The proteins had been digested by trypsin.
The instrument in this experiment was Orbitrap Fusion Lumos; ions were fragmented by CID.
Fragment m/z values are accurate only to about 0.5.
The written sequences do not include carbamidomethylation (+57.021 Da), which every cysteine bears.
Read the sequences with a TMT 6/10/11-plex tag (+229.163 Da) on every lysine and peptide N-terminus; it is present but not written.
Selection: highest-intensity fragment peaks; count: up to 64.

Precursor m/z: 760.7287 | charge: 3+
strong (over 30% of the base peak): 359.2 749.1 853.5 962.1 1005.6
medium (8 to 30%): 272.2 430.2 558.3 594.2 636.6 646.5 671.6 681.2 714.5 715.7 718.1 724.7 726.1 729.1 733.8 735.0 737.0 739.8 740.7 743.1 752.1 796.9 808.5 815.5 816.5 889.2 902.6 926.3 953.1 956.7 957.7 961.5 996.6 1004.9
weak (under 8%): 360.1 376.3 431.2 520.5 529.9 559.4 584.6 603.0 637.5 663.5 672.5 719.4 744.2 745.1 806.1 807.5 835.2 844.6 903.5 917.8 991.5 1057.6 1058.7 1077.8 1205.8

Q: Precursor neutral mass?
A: That works out to 2279.164 Da: (m/z − 1.00728) × 3.

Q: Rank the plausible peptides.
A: LQLDGSLTM(ox)SSSGSLQASPR [0.99]

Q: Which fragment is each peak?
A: y2 at 272.2 | y3 at 359.2 | y3 M+1 at 360.1 | y4 at 430.2 | y4 M+1 at 431.2 | y5 at 558.3 | y5 M+1 at 559.4 | b10++ at 646.5 | y6 at 671.6 | y14++ at 719.4 | b12++ at 733.8 | y8 or a6 at 815.5 | y9 at 902.6 | b16++ at 926.3 | b7 at 956.7 | b7 M+1 at 957.7 | b17++ at 961.5 | b18++ at 1004.9 | b8 at 1057.6

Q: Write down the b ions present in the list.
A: b7, b8, b10, b12, b16, b17 and b18.

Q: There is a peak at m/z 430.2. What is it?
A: Ion y4 is the peak at m/z 430.2: the last 4 residues (ASPR), charge 1+.

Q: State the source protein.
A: Enhancer of mRNA-decapping protein 4 (EDC4, Q6P2E9), residues 659 to 678.

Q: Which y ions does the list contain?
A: y2, y3, y4, y5, y6, y9 and y14.